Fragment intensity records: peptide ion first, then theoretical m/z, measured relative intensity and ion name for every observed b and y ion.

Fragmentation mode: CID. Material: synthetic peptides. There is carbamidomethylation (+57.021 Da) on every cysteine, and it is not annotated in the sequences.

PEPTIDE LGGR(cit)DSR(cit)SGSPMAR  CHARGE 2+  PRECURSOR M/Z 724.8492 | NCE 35
  [1274.579,900] b13
  [1203.542,500] b12
  [1072.502,100] b11
  [1064.479,3899] y10
  [975.449,1899] b10
  [949.452,2900] y9
  [888.417,300] b9
  [862.420,1000] y8
  [831.396,400] b8
  [744.363,300] b7
  [705.335,8799] y7
  [668.307,700] y13 2+
  [639.796,1300] y12 2+
  [618.303,4299] y6
  [611.286,600] y11 2+
  [602.275,200] b12 2+
  [587.278,200] b6
  [561.281,1801] y5
  [532.743,200] y10 2+
  [500.246,1500] b5
  [475.230,700] y9 2+
  [474.249,10000] y4
  [385.219,600] b4
  [377.197,100] y3
  [246.156,400] y2

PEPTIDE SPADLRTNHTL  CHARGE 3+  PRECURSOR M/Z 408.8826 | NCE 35
  [569.304,1500] y10 2+
  [547.273,600] b10 2+
  [520.778,7202] y9 2+
  [496.749,800] b9 2+
  [485.259,1000] y8 2+
  [428.220,10000] b8 2+
  [371.156,5200] b4
  [256.129,300] b3
  [233.150,400] y2
  [185.092,1600] b2
  [132.102,200] y1

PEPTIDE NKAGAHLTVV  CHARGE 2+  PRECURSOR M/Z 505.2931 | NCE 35
  [892.500,400] b9
  [793.432,1200] b8
  [767.441,2600] y8
  [696.404,700] y7
  [692.384,1300] b7
  [639.382,200] y6
  [579.300,700] b6
  [568.345,500] y5
  [448.272,300] y9 2+
  [446.754,10000] b9 2+
  [442.241,400] b5
  [431.286,300] y4
  [397.219,2000] b8 2+
  [371.204,300] b4
  [346.696,300] b7 2+
  [318.202,300] y3
  [314.182,600] b3
  [243.145,800] b2
  [217.155,800] y2

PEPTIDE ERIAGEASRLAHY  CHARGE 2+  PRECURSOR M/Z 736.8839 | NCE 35
  [1187.617,1765] y11
  [1154.628,118] b11
  [1074.533,941] y10
  [1003.496,941] y9
  [970.506,235] b9
  [946.474,353] y8
  [817.432,2354] y7
  [814.405,118] b8
  [746.394,235] y6
  [672.363,10000] y12 2+
  [659.362,118] y5
  [656.336,1647] b6
  [646.347,8940] b12 2+
  [594.312,118] y11 2+
  [577.817,1059] b11 2+
  [542.299,235] b10 2+
  [537.770,118] y10 2+
  [527.294,353] b5
  [503.261,471] y4
  [485.757,588] b9 2+
  [470.272,118] b4
  [399.235,118] b3
  [390.177,235] y3
  [364.190,235] b7 2+
  [319.140,706] y2
  [286.151,471] b2

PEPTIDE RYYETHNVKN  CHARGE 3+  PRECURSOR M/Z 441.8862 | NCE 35
  [713.325,1021] b5
  [712.374,408] y6
  [612.278,6123] b4
  [611.326,612] y5
  [596.299,6123] b9 2+
  [584.275,1021] y9 2+
  [532.251,8164] b8 2+
  [502.743,204] y8 2+
  [483.235,4490] b3
  [482.717,5103] b7 2+
  [474.267,3674] y4
  [425.696,5918] b6 2+
  [421.212,10000] y7 2+
  [360.224,1224] y3
  [357.166,8164] b5 2+
  [320.172,408] b2
  [306.642,1632] b4 2+
  [261.156,408] y2
  [133.061,612] y1

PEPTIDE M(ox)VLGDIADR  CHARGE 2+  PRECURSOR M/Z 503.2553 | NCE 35
  [858.468,400] y8
  [831.392,300] b8
  [759.400,10000] y7
  [716.365,300] b7
  [646.315,8301] y6
  [645.328,700] b6
  [589.294,900] y5
  [532.244,600] b5
  [474.267,1200] y4
  [417.217,500] b4
  [380.203,300] y7 2+
  [361.183,1899] y3
  [360.195,4600] b3
  [290.146,400] y2
  [247.111,3501] b2
  [175.119,300] y1

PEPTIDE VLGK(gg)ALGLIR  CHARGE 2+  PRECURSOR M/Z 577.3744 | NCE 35
  [979.630,1400] b9
  [941.589,4199] y8
  [884.568,500] y7
  [866.546,1300] b8
  [753.462,500] b7
  [696.440,2800] b6
  [642.430,5498] y6
  [583.356,300] b5
  [571.393,2400] y5
  [527.840,2700] y9 2+
  [512.319,2100] b4
  [471.298,10000] y8 2+
  [458.309,5000] y4
  [442.787,1200] y7 2+
  [433.777,200] b8 2+
  [401.287,800] y3
  [288.203,1500] y2
  [270.181,200] b3
  [213.160,500] b2
  [175.119,500] y1

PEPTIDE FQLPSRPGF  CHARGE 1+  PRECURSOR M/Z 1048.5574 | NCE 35
  [901.489,10000] y8
  [883.478,2500] b8
  [773.430,1400] y7
  [729.404,7900] b6
  [660.346,2000] y6
  [573.303,100] b5
  [563.294,200] y5
  [486.271,300] b4
  [476.262,500] y4
  [389.218,500] b3
  [320.160,100] y3